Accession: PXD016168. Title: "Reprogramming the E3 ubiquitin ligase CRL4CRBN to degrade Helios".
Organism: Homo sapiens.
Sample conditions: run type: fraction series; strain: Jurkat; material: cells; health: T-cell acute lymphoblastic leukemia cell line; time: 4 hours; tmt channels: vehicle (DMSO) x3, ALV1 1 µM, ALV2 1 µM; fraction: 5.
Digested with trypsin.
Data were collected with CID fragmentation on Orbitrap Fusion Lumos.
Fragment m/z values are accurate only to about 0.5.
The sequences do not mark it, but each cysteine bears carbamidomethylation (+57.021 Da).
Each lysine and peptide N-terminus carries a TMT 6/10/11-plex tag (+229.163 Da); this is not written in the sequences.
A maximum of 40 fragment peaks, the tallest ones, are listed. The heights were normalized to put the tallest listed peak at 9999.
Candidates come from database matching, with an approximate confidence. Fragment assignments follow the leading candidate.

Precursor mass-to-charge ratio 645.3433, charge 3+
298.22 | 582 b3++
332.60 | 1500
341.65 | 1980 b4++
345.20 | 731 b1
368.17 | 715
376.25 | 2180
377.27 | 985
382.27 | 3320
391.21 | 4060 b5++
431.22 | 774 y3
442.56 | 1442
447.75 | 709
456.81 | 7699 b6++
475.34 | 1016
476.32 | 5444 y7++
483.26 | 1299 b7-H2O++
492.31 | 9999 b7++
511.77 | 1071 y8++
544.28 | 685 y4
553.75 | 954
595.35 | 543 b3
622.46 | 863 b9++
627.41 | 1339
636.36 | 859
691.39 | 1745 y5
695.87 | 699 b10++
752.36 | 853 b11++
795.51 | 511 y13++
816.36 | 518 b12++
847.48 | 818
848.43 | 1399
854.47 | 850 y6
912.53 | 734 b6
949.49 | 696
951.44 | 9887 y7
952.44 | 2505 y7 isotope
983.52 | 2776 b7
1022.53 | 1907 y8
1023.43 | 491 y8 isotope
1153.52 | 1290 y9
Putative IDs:
  DLHSVMAPYFLQQR, 0.99
Mods: only the fixed ones; Formula: C85[13C]4H137N22[15N]O23S; Calculated monoisotopic mass: 1933.0083 Da; Precursor mass error: -0.1 ppm; Matched intensity: 77%; Cleavages seen: 11 of 13; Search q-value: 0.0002; Neutral mass: 1933.008 Da; Order not fixed by the main ion series: L2-H3, Q13-R14